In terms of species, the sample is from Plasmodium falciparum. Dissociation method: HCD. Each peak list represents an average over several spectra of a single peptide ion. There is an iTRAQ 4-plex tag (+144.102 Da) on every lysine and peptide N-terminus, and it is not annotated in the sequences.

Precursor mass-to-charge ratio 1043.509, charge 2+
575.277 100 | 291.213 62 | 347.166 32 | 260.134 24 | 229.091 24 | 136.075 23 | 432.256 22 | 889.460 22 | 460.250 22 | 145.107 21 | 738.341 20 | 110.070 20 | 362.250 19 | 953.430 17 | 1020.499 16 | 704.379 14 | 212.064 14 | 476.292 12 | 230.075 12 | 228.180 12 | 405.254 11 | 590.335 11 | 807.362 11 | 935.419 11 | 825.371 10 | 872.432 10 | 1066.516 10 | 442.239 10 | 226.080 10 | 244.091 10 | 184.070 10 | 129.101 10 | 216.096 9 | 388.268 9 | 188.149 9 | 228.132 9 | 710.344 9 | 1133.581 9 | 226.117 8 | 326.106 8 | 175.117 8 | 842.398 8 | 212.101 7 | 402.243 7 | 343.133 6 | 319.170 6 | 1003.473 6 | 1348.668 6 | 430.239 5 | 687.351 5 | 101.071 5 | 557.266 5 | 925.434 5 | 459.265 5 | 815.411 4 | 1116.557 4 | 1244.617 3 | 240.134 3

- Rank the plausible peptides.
  DSIDYSQLMGQNNNAK
Confidence in the match: 99%
Could also be: nothing close

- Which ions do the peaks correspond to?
  575.277 = b4, 291.213 = y1, 347.166 = b2, 260.134 = b1, 229.091 = internal NN, 136.075 = Imm-Y, 432.256 = a3, 889.460 = y7, 460.250 = b3, 145.107 = whole tag, 738.341 = b5, 362.250 = y2, 953.430 = b7, 1020.499 = y8, 704.379 = y5, 476.292 = y3, 590.335 = y4, 807.362 = b6-H2O, 935.419 = b7-H2O, 825.371 = b6, 872.432 = y7-NH3, 1066.516 = b8, 442.239 = b3-H2O, 216.096 = internal SQ, 710.344 = a5, 1133.581 = y9, 343.133 = internal NNN, 319.170 = a2, 1003.473 = y8-NH3, 1348.668 = y11, 687.351 = y5-NH3, 101.071 = Imm-Q, 557.266 = b4-H2O, 925.434 = a7, 459.265 = y3-NH3, 815.411 = y6-NH3, 1116.557 = y9-NH3, 1244.617 = y10-NH3

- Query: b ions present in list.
  b1, b2, b3, b4, b5, b6, b7 and b8.